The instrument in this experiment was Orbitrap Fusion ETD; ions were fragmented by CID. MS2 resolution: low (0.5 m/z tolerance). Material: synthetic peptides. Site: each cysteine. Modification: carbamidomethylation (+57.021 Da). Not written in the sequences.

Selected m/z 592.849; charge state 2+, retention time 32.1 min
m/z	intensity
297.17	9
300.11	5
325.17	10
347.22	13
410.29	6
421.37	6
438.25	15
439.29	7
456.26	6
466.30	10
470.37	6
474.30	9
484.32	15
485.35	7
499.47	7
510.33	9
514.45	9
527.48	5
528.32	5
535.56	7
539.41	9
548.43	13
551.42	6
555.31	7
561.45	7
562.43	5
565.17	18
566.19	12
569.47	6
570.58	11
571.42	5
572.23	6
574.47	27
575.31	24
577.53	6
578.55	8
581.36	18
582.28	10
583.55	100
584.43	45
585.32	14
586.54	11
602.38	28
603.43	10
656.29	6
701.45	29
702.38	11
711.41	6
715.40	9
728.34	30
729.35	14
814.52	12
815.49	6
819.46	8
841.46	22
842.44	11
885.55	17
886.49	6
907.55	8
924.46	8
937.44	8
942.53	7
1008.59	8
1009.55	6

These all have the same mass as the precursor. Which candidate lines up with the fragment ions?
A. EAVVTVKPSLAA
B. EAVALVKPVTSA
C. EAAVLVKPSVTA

B. Totals of matched b and y ions: 6 for A, 13 for B and 9 for C.

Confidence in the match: 0.99
Annotation: b3 (300.11), b5-H2O (466.30), y5 (474.30), b5 (484.32), y6 (602.38), y6 iso1 (603.43), y7 (701.45), y7 iso1 (702.38), b7 (711.41), y8 (814.52), y8 iso1 (815.49), y9 (885.55), y9 iso1 (886.49), b9 (907.55), b10 (1008.59), b10 iso1 (1009.55)